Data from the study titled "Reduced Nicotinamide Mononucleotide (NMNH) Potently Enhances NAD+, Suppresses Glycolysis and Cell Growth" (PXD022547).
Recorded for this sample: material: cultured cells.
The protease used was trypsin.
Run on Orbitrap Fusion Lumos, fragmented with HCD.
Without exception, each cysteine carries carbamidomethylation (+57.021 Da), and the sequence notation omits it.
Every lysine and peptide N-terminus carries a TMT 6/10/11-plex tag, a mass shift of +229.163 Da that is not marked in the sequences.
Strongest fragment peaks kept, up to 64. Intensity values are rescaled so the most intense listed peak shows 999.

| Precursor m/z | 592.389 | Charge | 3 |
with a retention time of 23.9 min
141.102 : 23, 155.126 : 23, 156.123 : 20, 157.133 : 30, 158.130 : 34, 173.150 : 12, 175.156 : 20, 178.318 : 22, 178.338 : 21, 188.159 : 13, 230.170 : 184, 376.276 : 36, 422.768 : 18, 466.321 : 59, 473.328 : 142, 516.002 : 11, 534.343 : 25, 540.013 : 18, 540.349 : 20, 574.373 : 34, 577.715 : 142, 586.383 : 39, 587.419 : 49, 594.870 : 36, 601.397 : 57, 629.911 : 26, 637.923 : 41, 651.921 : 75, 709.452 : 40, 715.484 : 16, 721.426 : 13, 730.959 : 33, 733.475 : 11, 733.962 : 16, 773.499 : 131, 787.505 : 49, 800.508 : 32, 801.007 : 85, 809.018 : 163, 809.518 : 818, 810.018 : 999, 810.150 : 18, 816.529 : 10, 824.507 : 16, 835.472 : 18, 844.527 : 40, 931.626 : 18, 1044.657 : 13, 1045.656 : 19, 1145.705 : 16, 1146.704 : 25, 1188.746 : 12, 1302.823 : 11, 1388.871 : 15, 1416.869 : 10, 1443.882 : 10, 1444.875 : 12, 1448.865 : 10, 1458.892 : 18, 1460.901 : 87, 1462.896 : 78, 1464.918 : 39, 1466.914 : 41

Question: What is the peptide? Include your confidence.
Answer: KQEKTPK [confident]

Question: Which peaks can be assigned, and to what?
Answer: 230.170 [cleaved tag] | 473.328 [y2] | 651.921 [b5^2] | 466.321 [y4^2] | 601.397 [b4^2] | 844.527 [b3] | 586.383 [precursor-18^3] | 376.276 [y1] | 594.870 [y6^2] | 574.373 [y3] | 931.626 [y4] | 422.768 [b3^2] | 715.484 [b2] | 1302.823 [b5] | 816.529 [a3]

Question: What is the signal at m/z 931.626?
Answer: Peak m/z 931.626 -> y4: the last 4 residues (KTPK), charge 1+.

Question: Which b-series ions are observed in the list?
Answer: b2, b3, b4 and b5.